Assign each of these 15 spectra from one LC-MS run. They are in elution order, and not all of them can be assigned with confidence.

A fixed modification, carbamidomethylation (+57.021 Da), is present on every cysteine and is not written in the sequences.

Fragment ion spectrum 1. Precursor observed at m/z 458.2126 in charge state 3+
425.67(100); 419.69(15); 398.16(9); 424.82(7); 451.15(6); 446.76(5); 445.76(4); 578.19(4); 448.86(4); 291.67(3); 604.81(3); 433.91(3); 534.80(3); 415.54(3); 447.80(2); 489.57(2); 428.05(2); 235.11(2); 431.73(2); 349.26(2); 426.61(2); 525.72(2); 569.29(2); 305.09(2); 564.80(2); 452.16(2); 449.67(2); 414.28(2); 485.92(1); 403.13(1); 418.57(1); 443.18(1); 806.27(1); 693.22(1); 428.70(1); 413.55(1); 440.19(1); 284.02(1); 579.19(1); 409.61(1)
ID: RRSS[Phospho]LDGSESAK (0.55); alternatively RRS[Phospho]SLDGSESAK (0.45)
Localization is not certain.
Neutral mass: 1371.616 Da
Peak identities (top candidate): 398.16 -> b6^2, 534.80 -> b9^2, 235.11 -> b4-H3PO4^2, 291.67 -> b5-H3PO4^2, 604.81 -> b11-H2O^2, 425.67 -> p-H3PO4^3

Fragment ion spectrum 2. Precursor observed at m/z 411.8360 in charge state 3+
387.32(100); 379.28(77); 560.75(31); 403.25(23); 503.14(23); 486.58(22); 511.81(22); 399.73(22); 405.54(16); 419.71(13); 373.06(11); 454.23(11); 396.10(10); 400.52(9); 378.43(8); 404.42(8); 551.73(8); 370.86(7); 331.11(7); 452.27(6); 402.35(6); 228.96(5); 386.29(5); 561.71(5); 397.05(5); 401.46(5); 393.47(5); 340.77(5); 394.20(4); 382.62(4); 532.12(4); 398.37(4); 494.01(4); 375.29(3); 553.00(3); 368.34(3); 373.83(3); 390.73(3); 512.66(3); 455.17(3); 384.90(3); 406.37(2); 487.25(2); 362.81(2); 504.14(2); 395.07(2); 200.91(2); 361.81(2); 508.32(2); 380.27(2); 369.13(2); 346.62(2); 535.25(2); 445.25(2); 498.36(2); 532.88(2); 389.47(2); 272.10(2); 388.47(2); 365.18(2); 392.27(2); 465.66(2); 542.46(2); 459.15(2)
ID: LDS[Phospho]PSRS[Phospho]PSK (0.80); alternatively LDS[Phospho]PSRSPS[Phospho]K (0.05); alternatively LDS[Phospho]PS[Phospho]RSPSK (0.05)
Localization is not certain.
Neutral mass: 1232.486 Da
Peak identities (top candidate): 331.11 -> y3, 419.71 -> y7^2, 503.14 -> y8^2, 560.75 -> y9^2, 228.96 -> b2, 396.10 -> b3, 454.23 -> y8-H3PO4^2, 511.81 -> y9-H3PO4^2, 403.25 -> b7-H3PO4^2, 379.28 -> p-H3PO4^3

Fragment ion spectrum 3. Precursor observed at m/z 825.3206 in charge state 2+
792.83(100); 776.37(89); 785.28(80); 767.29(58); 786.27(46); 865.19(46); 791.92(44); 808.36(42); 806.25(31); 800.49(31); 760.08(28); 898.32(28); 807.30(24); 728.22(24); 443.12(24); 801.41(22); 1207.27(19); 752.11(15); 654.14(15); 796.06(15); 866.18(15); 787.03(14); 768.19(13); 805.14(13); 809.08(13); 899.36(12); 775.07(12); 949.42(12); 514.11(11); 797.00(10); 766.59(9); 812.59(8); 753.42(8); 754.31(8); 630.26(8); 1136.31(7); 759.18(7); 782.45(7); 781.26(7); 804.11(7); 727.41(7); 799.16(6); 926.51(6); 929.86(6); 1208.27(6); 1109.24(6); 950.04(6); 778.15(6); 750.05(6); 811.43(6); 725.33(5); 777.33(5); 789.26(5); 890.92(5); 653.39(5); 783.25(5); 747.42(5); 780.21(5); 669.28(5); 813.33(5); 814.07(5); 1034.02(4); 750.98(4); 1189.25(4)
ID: S[Phospho]CKS[Phospho]ELPSSAPGGGGV (0.85)
Precursor mass error: +3.7 ppm | Bonds covered: 4 of 15 | Neutral mass: 1648.627 Da
Peak identities: 443.12 -> y6, 514.11 -> y7, 785.28 -> y10, 898.32 -> y11, 752.11 -> b5, 865.19 -> b6, 1136.31 -> b9, 1207.27 -> b10, 654.14 -> b5-H3PO4, 1109.24 -> b10-H3PO4, 1189.25 -> b10-H2O, 776.37 -> p-H3PO4^2, 786.27 -> y10 iso1, 866.18 -> b6 iso1, 899.36 -> y11 iso1, 1208.27 -> b10 iso1

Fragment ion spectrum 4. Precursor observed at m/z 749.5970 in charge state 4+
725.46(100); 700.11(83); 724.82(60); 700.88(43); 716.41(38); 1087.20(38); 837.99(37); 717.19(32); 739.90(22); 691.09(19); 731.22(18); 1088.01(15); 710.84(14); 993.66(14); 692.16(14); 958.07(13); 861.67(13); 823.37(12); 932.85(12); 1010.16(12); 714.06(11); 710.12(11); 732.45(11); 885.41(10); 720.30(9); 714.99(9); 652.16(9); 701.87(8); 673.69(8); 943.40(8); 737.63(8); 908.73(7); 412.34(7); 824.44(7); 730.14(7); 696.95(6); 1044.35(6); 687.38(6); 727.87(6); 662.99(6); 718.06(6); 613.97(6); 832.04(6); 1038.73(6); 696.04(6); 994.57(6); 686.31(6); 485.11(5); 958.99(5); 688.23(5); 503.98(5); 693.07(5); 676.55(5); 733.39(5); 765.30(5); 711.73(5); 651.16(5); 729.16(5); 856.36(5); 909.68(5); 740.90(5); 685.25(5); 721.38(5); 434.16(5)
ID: AEAAAAPAVAPGPAQPGHVS[Phospho]PTPATTS[Phospho]PGEK (0.50); alternatively AEAAAAPAVAPGPAQPGHVSPT[Phospho]PATTS[Phospho]PGEK (0.15); alternatively AEAAAAPAVAPGPAQPGHVS[Phospho]PT[Phospho]PATTSPGEK (0.05); alternatively AEAAAAPAVAPGPAQPGHVS[Phospho]PTPATT[Phospho]SPGEK (0.05)
Localization is not certain.
Neutral mass: 2994.359 Da
Peak identities (top candidate): 716.41 -> y13^2, 1010.16 -> y19^2, 673.69 -> y19^3, 1087.20 -> y21^2, 837.99 -> y25^3, 885.41 -> y27^3, 485.11 -> b6, 823.37 -> b10, 861.67 -> y26^3 or y16^2, 725.46 -> p-H3PO4^4, 824.44 -> b10 iso1

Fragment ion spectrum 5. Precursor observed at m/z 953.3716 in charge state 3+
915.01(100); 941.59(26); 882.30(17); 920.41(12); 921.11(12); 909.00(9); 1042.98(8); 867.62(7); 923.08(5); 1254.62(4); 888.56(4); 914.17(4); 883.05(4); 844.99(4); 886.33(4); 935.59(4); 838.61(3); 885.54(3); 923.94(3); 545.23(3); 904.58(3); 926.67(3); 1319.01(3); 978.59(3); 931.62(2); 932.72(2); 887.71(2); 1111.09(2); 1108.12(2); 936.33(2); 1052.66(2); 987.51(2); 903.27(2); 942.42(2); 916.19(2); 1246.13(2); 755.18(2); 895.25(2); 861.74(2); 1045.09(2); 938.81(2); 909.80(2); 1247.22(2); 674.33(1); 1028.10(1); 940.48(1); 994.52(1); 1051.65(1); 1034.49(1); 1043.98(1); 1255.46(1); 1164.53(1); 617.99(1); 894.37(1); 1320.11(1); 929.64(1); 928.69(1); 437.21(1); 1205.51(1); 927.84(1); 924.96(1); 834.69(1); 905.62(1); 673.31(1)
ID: EES[Phospho]YES[Phospho]SGEHESLTMESLKPDEGK (0.15); alternatively EESYES[Phospho]S[Phospho]GEHESLTMESLKPDEGK (0.15); alternatively EES[Phospho]YESS[Phospho]GEHESLTMESLKPDEGK (0.10); alternatively EESYES[Phospho]SGEHES[Phospho]LTMESLKPDEGK (0.10)
Localization is not certain.
Neutral mass: 2857.093 Da
Peak identities (top candidate): 545.23 -> y5, 915.01 -> y16^2, 867.62 -> y22^3, 978.59 -> y18-H2O^2, 1254.62 -> b21-H2O^2, 1319.01 -> b22-H2O^2, 921.11 -> p-H3PO4^3

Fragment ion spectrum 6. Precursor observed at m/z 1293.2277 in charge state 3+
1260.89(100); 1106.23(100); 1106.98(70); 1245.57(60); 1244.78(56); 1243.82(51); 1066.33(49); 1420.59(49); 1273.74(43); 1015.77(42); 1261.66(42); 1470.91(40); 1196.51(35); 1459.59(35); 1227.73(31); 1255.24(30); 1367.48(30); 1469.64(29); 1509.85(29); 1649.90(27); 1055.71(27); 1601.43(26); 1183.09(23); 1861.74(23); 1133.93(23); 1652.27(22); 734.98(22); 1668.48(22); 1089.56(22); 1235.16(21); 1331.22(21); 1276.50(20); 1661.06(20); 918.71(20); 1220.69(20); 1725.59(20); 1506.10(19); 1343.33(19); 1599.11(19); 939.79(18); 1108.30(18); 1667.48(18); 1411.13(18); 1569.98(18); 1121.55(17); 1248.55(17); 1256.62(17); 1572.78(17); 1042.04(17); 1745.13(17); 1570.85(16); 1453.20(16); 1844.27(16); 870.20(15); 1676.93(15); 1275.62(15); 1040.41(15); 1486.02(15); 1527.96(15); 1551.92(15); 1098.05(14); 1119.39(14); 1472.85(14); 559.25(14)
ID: S[Phospho]ATPATDGSATPATDGSVTPATDGSITPATDGSVT[Phospho]PATDR (0.15); alternatively SAT[Phospho]PATDGSATPATDGSVTPATDGSITPATDGSVT[Phospho]PATDR (0.10); alternatively S[Phospho]ATPATDGSATPATDGSVTPATDGSITPATDGS[Phospho]VTPATDR (0.05); alternatively SATPATDGS[Phospho]ATPATDGSVTPATDGSITPATDGSVT[Phospho]PATDR (0.05)
Localization is not certain.
Neutral mass: 3876.661 Da
Peak identities (top candidate): 559.25 -> y5, 1367.48 -> y13, 734.98 -> y14^2, 1725.59 -> y17, 1055.71 -> y21^2, 1106.23 -> y22^2, 1227.73 -> y25^2, 1506.10 -> y31^2, 1040.41 -> b11, 1569.98 -> b34^2, 1676.93 -> y35-H2O^2, 1119.39 -> b12-H2O, 1196.51 -> b26-H2O^2, 1331.22 -> b29-H2O^2, 1260.89 -> p-H3PO4^3

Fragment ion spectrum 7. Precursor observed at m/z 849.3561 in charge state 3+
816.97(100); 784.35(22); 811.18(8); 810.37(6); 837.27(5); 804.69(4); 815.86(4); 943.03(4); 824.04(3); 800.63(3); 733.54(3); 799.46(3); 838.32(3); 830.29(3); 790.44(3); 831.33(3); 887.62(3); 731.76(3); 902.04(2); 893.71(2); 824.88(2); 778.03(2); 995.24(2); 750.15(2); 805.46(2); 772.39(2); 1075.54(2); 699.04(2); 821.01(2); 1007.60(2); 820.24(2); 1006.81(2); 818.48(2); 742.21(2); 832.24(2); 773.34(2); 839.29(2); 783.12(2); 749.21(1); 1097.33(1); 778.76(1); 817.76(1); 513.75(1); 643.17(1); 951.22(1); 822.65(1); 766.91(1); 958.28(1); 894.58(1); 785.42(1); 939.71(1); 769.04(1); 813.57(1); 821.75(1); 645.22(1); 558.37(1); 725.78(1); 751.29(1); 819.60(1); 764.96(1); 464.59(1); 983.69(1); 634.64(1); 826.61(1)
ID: [Gln->pyro-Glu]-QLEYQQFEDDKLSQRSS[Phospho]SS[Phospho]K (0.10); alternatively [Gln->pyro-Glu]-QLEYQQFEDDKLSQRSSS[Phospho]S[Phospho]K (0.10); alternatively [Gln->pyro-Glu]-QLEYQQFEDDKLSQRS[Phospho]SSS[Phospho]K (0.10); alternatively [Gln->pyro-Glu]-QLEYQQFEDDKLSQRSS[Phospho]S[Phospho]SK (0.10)
Localization is not certain.
Neutral mass: 2545.046 Da
Peak identities (top candidate): 811.18 -> y6, 887.62 -> y14^2, 816.97 -> p-H3PO4^3

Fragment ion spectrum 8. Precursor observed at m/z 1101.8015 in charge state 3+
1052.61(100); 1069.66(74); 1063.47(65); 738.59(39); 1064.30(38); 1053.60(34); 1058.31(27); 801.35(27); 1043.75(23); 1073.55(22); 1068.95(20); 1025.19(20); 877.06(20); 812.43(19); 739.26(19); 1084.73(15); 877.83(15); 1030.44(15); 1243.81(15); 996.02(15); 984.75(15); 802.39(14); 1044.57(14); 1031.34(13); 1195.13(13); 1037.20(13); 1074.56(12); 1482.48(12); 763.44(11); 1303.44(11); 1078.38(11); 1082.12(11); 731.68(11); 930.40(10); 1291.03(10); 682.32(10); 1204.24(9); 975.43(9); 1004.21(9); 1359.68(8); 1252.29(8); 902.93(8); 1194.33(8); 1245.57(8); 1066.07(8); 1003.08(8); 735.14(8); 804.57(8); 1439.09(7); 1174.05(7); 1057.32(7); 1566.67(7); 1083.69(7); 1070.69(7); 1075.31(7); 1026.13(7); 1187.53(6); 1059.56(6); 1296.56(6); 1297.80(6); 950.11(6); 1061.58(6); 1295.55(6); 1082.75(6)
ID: QDITQLEESIRADT[Phospho]PS[Phospho]GDEQEPNGALDSK (0.65); alternatively QDITQLEES[Phospho]IRADTPS[Phospho]GDEQEPNGALDSK (0.05); alternatively QDIT[Phospho]QLEESIRADTPS[Phospho]GDEQEPNGALDSK (0.05)
Localization is not certain.
Neutral mass: 3302.383 Da
Peak identities (top candidate): 801.35 -> y8, 930.40 -> y9, 1058.31 -> y10, 812.43 -> y15^2, 902.93 -> y16^2, 996.02 -> y18^2, 1174.05 -> y21^2, 1303.44 -> y23^2, 1252.29 -> b21^2, 682.32 -> b6-NH3, 1295.55 -> b11-H2O, 1296.56 -> b11-NH3, 1359.68 -> y13 or y24^2, 802.39 -> y8 iso1

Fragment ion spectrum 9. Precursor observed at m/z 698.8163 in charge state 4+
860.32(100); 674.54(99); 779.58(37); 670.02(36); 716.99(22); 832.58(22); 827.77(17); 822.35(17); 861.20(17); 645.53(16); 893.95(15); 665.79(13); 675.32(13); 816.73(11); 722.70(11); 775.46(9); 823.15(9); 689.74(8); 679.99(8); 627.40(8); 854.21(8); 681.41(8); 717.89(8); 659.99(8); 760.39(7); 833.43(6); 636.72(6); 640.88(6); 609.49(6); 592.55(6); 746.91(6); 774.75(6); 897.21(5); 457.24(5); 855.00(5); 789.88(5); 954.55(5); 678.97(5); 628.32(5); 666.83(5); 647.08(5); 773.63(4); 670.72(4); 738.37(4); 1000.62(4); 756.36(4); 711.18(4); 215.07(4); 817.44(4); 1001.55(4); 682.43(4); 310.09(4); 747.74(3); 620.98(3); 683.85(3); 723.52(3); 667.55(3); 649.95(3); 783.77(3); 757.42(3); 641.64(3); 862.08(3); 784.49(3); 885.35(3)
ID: LTLEGLEEDEDDDDDKVS[Phospho]PTVLHK (0.95); alternatively LTLEGLEEDEDDDDDKVSPT[Phospho]VLHK (0.05)
Localization is not certain.
Precursor mass error: +1.3 ppm | Bonds covered: 8 of 23 | Neutral mass: 2791.236 Da
Peak identities (top candidate): 832.58 -> y14^2, 954.55 -> y16^2, 722.70 -> y18^3, 779.58 -> y20^3, 860.32 -> y22^3, 893.95 -> y23^3, 215.07 -> b2, 457.24 -> b4, 627.40 -> b6, 756.36 -> b7, 885.35 -> b8, 1000.62 -> b9, 679.99 -> y17^3 or b12^2, 674.54 -> p-H3PO4^4

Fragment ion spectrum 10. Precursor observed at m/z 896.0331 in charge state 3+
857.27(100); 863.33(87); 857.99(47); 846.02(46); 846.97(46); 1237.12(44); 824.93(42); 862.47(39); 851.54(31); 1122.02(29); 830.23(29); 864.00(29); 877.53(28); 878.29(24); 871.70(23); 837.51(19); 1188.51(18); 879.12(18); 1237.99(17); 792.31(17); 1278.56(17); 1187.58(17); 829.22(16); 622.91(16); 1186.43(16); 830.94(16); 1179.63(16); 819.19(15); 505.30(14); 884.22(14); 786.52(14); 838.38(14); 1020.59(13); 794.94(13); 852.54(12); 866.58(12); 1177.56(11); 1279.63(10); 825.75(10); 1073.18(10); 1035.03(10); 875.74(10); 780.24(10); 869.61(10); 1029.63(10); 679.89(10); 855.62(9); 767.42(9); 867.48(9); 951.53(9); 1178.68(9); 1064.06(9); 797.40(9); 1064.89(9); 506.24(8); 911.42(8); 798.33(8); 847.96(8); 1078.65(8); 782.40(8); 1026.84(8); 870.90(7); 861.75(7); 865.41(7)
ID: NVTESSS[Phospho]FS[Phospho]GGDNPHVLYSPEFR (0.35); alternatively NVTESS[Phospho]SFS[Phospho]GGDNPHVLYSPEFR (0.20); alternatively NVTESSS[Phospho]FSGGDNPHVLYS[Phospho]PEFR (0.15); alternatively NVTES[Phospho]SSFS[Phospho]GGDNPHVLYSPEFR (0.10)
Localization is not certain.
Neutral mass: 2685.077 Da
Peak identities (top candidate): 911.42 -> y7, 622.91 -> y10^2, 679.89 -> y11^2, 951.53 -> y16^2, 1035.03 -> y17^2, 1078.65 -> y18^2, 1122.02 -> y19^2, 1186.43 -> y20^2, 1237.12 -> y21^2, 857.99 -> y22^3, 1029.63 -> y18-H3PO4^2, 1073.18 -> y19-H3PO4^2, 863.33 -> p-H3PO4^3

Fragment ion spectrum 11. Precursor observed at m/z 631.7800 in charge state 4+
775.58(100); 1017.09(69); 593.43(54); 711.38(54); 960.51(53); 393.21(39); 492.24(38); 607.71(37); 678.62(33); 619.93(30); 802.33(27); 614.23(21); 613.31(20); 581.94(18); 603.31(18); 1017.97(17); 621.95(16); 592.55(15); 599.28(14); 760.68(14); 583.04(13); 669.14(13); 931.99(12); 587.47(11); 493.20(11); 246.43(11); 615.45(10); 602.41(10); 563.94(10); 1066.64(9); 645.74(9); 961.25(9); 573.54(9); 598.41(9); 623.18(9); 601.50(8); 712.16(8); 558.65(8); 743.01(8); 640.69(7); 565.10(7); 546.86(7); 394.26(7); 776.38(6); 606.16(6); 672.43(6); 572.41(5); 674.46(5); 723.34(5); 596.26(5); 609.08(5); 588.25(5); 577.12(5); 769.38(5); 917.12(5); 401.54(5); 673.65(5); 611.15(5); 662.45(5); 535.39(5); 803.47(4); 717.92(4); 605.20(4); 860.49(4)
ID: S[Phospho]LPELDRDKSDS[Phospho]ETEGLVFAR (0.30); alternatively S[Phospho]LPELDRDKSDSET[Phospho]EGLVFAR (0.25); alternatively SLPELDRDKS[Phospho]DSET[Phospho]EGLVFAR (0.15); alternatively SLPELDRDKS[Phospho]DS[Phospho]ETEGLVFAR (0.10)
Localization is not certain.
Neutral mass: 2523.091 Da
Peak identities (top candidate): 393.21 -> y3, 492.24 -> y4, 605.20 -> y5, 662.45 -> y6, 611.15 -> b10^2, 669.14 -> b11^2, 931.99 -> b15^2, 960.51 -> b16^2, 1017.09 -> b17^2, 1066.64 -> b18^2, 760.68 -> b19^3, 619.93 -> b11-H3PO4^2, 602.41 -> b10-H2O^2 or b5-H2O, 678.62 -> b17^3 or b18-H3PO4^3, 607.71 -> p-H3PO4^4, 394.26 -> y3 iso1, 493.20 -> y4 iso1

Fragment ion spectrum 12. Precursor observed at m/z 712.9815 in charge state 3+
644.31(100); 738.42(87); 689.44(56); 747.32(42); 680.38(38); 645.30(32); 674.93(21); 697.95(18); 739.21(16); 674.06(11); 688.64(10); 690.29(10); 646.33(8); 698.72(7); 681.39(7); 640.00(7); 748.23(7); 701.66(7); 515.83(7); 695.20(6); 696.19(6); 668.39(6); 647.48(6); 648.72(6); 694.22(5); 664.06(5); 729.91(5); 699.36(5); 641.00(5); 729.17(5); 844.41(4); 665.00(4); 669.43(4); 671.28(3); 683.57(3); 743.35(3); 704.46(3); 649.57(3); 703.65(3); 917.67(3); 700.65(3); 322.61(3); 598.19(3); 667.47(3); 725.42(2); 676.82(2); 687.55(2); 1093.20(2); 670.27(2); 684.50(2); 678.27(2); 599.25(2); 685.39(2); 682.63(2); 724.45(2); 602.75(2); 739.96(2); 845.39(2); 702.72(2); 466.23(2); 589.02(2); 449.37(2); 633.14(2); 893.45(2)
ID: KS[Phospho]S[Phospho]TVSEDVEATVPMLQR (0.35); alternatively KS[Phospho]STVS[Phospho]EDVEATVPMLQR (0.10); alternatively KS[Phospho]ST[Phospho]VSEDVEATVPMLQR (0.10); alternatively KSS[Phospho]TVS[Phospho]EDVEATVPMLQR (0.10)
Localization is not certain.
Neutral mass: 2135.923 Da
Peak identities (top candidate): 644.31 -> y5, 743.35 -> y6, 844.41 -> y7, 697.95 -> b12^2, 747.32 -> b13^2, 725.42 -> y6-H2O, 466.23 -> b4-H3PO4, 598.19 -> b11-H3PO4^2, 688.64 -> b12-H2O^2, 680.38 -> p-H3PO4^3, 645.30 -> y5 iso1, 845.39 -> y7 iso1

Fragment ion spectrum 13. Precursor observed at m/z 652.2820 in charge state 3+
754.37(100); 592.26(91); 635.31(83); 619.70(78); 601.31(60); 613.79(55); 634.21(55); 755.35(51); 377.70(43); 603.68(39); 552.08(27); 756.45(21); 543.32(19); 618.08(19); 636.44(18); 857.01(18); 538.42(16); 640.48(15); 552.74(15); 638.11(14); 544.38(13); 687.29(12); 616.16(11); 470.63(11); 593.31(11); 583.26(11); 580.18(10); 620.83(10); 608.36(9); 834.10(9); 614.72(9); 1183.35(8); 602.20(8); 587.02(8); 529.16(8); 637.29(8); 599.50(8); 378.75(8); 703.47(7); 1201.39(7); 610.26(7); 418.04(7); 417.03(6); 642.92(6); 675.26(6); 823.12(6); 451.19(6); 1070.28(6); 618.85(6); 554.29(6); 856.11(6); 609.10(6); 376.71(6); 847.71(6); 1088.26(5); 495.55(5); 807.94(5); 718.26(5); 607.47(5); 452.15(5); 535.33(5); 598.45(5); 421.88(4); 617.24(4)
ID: SGS[Phospho]AS[Phospho]PAPGDTLPWNLPK (0.70); alternatively S[Phospho]GSAS[Phospho]PAPGDTLPWNLPK (0.15)
Localization is not certain.
Neutral mass: 1953.824 Da
Peak identities (top candidate): 754.37 -> y6, 377.70 -> y6^2, 703.47 -> y13^2, 718.26 -> b7, 1088.26 -> b11, 1201.39 -> b12, 601.31 -> b12^2, 1070.28 -> b11-H2O, 1183.35 -> b12-H2O, 552.08 -> b12-H3PO4^2, 592.26 -> b12-H2O^2, 619.70 -> p-H3PO4^3, 755.35 -> y6 iso1

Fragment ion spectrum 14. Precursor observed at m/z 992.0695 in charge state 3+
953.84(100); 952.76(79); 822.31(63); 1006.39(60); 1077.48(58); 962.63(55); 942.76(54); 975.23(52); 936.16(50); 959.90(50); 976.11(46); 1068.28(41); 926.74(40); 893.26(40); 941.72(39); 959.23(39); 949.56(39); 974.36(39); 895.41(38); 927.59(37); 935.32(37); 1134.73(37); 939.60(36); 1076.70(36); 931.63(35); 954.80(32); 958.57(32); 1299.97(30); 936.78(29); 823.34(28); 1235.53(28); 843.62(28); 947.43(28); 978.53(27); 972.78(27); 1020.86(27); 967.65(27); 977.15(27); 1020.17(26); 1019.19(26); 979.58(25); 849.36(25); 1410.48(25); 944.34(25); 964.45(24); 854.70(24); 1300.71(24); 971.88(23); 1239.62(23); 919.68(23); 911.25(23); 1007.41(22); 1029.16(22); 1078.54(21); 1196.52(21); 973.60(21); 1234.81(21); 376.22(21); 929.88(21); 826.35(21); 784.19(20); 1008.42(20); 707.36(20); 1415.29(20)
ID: SEPSS[Phospho]PDHGSS[Phospho]AIEQDLAALDAEMTQK (0.20); alternatively SEPSS[Phospho]PDHGS[Phospho]SAIEQDLAALDAEMTQK (0.15); alternatively SEPS[Phospho]S[Phospho]PDHGSSAIEQDLAALDAEMTQK (0.15); alternatively S[Phospho]EPSS[Phospho]PDHGSSAIEQDLAALDAEMTQK (0.10)
Localization is not certain.
Neutral mass: 2973.187 Da
Peak identities (top candidate): 376.22 -> y3, 707.36 -> y6, 822.31 -> y7, 935.32 -> y8, 1006.39 -> y9, 1077.48 -> y10, 974.36 -> b9, 893.26 -> b16^2, 949.56 -> b17^2, 1076.70 -> b20^2, 1134.73 -> b21^2, 1234.81 -> b23^2, 1299.97 -> b24^2, 936.16 -> b18-H3PO4^2, 971.88 -> b19-H3PO4^2, 959.90 -> p-H3PO4^3, 823.34 -> y7 iso1, 1007.41 -> y9 iso1, 1078.54 -> y10 iso1

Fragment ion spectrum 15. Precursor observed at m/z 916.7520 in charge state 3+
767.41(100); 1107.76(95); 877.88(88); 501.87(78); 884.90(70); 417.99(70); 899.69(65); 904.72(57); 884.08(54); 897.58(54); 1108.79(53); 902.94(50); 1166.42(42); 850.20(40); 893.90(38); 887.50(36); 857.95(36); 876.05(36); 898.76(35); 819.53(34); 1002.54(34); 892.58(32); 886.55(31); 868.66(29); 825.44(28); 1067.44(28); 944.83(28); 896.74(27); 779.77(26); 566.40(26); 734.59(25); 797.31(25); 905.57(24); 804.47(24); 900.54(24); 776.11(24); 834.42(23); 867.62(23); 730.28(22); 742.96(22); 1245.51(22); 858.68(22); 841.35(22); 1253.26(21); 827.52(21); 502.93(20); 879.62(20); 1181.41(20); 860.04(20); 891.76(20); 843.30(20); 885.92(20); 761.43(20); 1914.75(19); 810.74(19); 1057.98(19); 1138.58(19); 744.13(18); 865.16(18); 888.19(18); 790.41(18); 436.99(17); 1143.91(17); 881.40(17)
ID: S[Phospho]S[Phospho]SLPGTACLEQLLEPAPPPAEPAR (0.35); alternatively SS[Phospho]S[Phospho]LPGTACLEQLLEPAPPPAEPAR (0.30); alternatively S[Phospho]SS[Phospho]LPGTACLEQLLEPAPPPAEPAR (0.15)
Localization is not certain.
Neutral mass: 2747.234 Da
Peak identities (top candidate): 834.42 -> y8, 417.99 -> y8^2, 1002.54 -> y10, 501.87 -> y10^2, 566.40 -> y11^2, 944.83 -> y17^2, 1107.76 -> y21^2, 790.41 -> b7, 1914.75 -> b17, 734.59 -> y14-H2O^2, 843.30 -> b8-H2O, 1245.51 -> b11-H2O, 884.08 -> p-H3PO4^3

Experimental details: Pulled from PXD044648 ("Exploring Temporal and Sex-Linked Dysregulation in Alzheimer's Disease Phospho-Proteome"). The material is from Mus musculus. Global hippocampal phosphoproteome profiling of the 5XFAD familial Alzheimer's disease mouse model versus wild-type mice across three ages (three, six and nine months) with equal numbers of males and females. These runs belong to the nine-month time point. Experimental condition: material: hippocampus; time: 9 months of age; extract: TiO2-enriched phosphopeptides. Protein digestion was performed with trypsin. Instrument and fragmentation method: LTQ Orbitrap Elite, CID. Expect fragment mass errors of up to 0.5 m/z.